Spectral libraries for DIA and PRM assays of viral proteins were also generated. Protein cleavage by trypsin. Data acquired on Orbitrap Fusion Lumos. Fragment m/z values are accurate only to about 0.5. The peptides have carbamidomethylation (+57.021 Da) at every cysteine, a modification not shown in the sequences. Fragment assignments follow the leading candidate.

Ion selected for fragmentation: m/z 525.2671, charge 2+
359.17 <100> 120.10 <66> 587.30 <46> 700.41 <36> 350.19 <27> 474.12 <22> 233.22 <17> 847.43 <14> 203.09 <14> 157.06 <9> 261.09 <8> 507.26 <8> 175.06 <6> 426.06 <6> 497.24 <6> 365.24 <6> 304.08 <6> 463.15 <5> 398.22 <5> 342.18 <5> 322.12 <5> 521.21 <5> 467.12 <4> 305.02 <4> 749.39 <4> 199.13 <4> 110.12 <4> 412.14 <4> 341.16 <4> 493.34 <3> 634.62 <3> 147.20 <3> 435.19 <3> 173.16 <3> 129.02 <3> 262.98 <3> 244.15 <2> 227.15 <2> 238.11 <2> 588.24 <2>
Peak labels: Imm-F = 120.10 | y1-H2O = 157.06 | b2 = 203.09 | y2-H2O = 244.15 | a3 = 322.12 | y3-H2O = 341.16 | y3-NH3 = 342.18 | b3 = 350.19 | y3 = 359.17 | a4 = 435.19 | b4 = 463.15 | y4 = 474.12 | y5 = 587.30 | y5 isotope = 588.24 | y6 = 700.41 | y7 = 847.43
Best hit: SDFLLDPSR
Estimated confidence: 0.99
Elemental formula: C46H72N12O16; Precursor mass error: +0.7 ppm; Share of listed intensity explained: 75%; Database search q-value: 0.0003; Observed mass: 1048.520 Da